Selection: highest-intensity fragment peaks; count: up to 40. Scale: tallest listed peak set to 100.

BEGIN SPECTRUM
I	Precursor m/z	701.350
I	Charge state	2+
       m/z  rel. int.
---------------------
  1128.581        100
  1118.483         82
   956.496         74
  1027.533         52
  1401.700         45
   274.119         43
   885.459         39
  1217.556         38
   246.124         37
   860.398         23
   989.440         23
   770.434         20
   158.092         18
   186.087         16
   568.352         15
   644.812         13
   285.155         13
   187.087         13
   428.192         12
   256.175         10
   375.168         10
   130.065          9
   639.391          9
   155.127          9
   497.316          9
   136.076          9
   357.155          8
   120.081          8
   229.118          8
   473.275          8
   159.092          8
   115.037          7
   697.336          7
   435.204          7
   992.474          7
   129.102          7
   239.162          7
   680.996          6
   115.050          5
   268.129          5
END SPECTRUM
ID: SWTAADMAAQITK(+8.01) (99%)
PTMs: a heavy SILAC label on K13
Chemical formula: C54[13C]6H96N14[15N]2O20S
Monoisotopic mass: 1400.6849 Da
Explained intensity: 60%
Bond coverage: 10 of 12
Neutral mass: 1400.685 Da
Order taken from the database: S1-W2, Q10-I11
Ion assignments:
1128.58 → y11
956.50 → y9
1027.53 → y10
1401.70 → precursor
274.12 → b2
885.46 → y8
246.12 → a2
770.43 → y7
568.35 → y5
428.19 → b4-H2O
256.18 → y2
375.17 → b3
639.39 → y6
155.13 → y1
497.32 → y4
357.16 → b3-H2O
159.09 → immonium W

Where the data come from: The material is from Homo sapiens. Protein digestion was performed with trypsin. Measured on Orbitrap Fusion Lumos. The peak lists were processed by MaxQuant, which moves fragments of known charge to their 1+ m/z.